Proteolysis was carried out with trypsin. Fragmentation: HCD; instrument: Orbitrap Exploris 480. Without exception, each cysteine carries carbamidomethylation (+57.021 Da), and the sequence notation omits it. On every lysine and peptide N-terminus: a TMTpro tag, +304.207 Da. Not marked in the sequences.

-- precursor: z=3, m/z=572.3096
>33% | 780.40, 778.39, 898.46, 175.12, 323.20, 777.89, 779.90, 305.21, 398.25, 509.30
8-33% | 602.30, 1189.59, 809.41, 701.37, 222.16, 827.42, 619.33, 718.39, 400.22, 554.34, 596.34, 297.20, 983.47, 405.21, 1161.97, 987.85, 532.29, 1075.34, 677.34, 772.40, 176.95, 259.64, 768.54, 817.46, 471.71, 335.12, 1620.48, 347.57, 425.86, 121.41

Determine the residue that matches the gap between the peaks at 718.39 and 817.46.
For a gap of 99.07, the match is valine (V), with residue mass 99.07.

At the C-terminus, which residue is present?
Arginine, i.e. R.

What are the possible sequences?
- GFSSGSAVVSGGSRR - 0.99

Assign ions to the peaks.
898.46 b(7), 175.12 y(1), 305.21 whole tag, 509.30 b(2), 602.30 y(6)-17, 1189.59 y(13)-17, 809.41 b(6)-18, 701.37 y(7)-17, 827.42 b(6), 619.33 y(6), 718.39 y(7), 596.34 b(3), 532.29 y(5), 677.34 y(14)^2, 817.46 y(8)

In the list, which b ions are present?
b2, b3, b6 and b7.

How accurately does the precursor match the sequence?
Error in ppm: -0.8 (calculated m/z 572.3100).